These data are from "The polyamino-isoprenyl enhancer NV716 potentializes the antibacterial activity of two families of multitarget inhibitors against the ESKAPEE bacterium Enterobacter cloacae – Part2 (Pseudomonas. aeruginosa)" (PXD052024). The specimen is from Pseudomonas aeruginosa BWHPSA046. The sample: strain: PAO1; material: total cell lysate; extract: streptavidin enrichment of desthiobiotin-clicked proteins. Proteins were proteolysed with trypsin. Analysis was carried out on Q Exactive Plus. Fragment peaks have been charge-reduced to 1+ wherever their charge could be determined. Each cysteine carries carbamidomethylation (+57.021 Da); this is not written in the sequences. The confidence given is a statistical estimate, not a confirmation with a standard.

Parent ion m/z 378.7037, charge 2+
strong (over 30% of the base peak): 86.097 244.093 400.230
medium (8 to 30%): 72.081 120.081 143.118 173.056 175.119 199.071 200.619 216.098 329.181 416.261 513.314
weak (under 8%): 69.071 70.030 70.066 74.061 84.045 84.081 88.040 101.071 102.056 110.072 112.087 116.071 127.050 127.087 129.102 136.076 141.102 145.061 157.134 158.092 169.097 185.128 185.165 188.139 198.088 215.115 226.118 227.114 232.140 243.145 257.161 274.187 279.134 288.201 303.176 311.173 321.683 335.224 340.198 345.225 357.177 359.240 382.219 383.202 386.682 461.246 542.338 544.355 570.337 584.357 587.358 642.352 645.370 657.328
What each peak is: y1+ +R 175.119; y2+ +G 232.140; y3+ +A 303.176; y4+ +P 400.230; y4++ 200.619; y5+ +I 513.314; y5++ 257.161; y6+ +A 584.357; b2+ +N(deam)G 173.056; b3+ +A 244.093; b4+ +I 357.177; y1-NH3+ 158.092; y2-NH3+ 215.115; y4-H2O+ 382.219; y4-NH3+ 383.202; a1+ 88.040; a2+ 145.061; a3+ 216.098; a4+ 329.181; int PA-CO 141.102; int AI-CO 157.134; int PA 169.097; int AI 185.128; int PAG 226.118; immonium P 70.066; immonium L/I 86.097; immonium R-NH3 112.087
Likeliest peptide: N(deam)GAIPAGR (prob. 95%)
Modified residues: deamidation on N1
Chemical formula: C31H53N11O11
Explained intensity: 68%
Backbone bonds with an ion: 6 of 7
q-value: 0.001
Observed mass: 755.393 Da
Residues the ladder does not order: N1-G2